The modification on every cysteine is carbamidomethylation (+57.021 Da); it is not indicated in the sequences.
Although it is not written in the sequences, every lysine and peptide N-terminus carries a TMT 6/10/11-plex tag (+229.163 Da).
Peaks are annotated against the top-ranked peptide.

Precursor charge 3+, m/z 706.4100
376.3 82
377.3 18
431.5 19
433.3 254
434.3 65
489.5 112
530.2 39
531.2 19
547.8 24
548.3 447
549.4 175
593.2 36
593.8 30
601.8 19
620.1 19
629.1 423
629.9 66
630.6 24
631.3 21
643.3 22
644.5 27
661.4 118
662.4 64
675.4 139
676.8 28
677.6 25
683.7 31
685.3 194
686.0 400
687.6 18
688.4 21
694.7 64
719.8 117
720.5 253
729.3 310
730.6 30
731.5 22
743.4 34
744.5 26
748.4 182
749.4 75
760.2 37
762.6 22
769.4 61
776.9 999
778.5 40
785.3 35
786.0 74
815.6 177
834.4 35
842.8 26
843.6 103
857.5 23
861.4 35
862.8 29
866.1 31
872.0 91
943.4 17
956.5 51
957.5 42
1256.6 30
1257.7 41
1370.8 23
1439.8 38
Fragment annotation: 376.3 is y1; 433.3 is y2; 548.3 is y3; 661.4 is y4; 748.4 is y5; 861.4 is y6; 743.4 is b4; 857.5 is b5; 956.5 is b6; 593.2 is b8²⁺; 1256.6 is b9; 629.1 is b9²⁺; 685.3 is b10²⁺; 729.3 is b11²⁺; 530.2 is y3-H2O; 643.3 is y4-H2O; 1439.8 is b11-NH3; 719.8 is b11-H2O²⁺; 776.9 is b12-H2O²⁺ or b12-NH3²⁺; 377.3 is y1+i; 434.3 is y2+i; 549.4 is y3+i; 662.4 is y4+i; 749.4 is y5+i
Hits:
- LTWLNVNDALSIDGK | 0.99
Modifications: only the fixed ones; Chemical formula: C90[13C]8H159N21[15N]2O28; Theoretical neutral mass: 2116.1934 Da; Bonds covered: 10 of 14; Residues the ladder does not order: L1-L4, N7-D8

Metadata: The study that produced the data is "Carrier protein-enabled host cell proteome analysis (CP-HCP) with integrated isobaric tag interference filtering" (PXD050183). Sample source (organism): Escherichia coli. Recorded for this sample: strain: DH5-alpha; material: cell lysate digest; medium: LB broth. Protease used: trypsin. Mass spectrometer Orbitrap Fusion, fragmentation CID. Fragments were measured at unit resolution, so match them within 0.5 m/z.